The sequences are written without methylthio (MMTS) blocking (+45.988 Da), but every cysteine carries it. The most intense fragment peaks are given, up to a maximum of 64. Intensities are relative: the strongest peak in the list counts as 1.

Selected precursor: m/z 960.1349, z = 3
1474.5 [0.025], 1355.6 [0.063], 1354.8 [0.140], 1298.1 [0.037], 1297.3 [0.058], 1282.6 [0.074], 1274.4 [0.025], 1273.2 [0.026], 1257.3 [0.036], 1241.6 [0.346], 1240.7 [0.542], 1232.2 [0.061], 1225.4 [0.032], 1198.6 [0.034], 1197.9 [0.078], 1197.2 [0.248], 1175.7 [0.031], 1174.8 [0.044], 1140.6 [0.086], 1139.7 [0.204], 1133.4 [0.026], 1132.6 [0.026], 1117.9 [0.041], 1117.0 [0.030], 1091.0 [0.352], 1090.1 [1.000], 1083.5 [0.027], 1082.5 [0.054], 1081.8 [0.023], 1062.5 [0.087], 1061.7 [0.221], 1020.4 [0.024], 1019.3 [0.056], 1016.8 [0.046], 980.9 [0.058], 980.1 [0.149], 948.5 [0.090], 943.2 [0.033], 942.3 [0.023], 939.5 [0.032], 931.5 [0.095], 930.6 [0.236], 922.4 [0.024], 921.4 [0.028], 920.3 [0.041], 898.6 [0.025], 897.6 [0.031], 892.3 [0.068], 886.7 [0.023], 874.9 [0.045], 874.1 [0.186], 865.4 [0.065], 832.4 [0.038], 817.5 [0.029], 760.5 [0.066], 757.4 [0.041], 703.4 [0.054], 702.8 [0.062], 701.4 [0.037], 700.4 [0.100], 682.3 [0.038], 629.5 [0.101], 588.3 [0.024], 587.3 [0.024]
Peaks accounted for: y5 703.4 | y6 +E 832.4 | y10^2 629.5 | y14^2 874.1 | y15^2 +I 930.6 | y16^2 +V 980.1 | y17^2 +Y 1061.7 | y18^2 +G 1090.1 | y19^2 +V 1139.7 | y20^2 +D 1197.2 | y21^2 +S 1240.7 | y22^2 +I 1297.3 | y23^2 +D 1354.8 | b7 700.4 | b8 +G 757.4 | b9 +Y 920.3 | b11 +VI 1132.6 | b7-18 682.3 | b7 13C 701.4 | b9 13C 921.4
What it could be:
1. GLDISDVGYVINLDFPNDVEDYIHR	99%
PTMs: none; Monoisotopic mass: 2877.3821 Da; Bond coverage: 13 of 24; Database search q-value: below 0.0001; Species: Bemisia tabaci; Order taken from the database: G1-L2, N12-F15, P16-V19, D21-R25

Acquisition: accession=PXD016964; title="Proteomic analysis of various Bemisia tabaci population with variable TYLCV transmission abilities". Sample: Bemisia tabaci. Sample details: material: whole adult insects; medium: cotton seedlings. Enzymatic digestion was performed using trypsin. The data come from LTQ Orbitrap Velos. The fragment scans are low resolution (about ±0.5 m/z).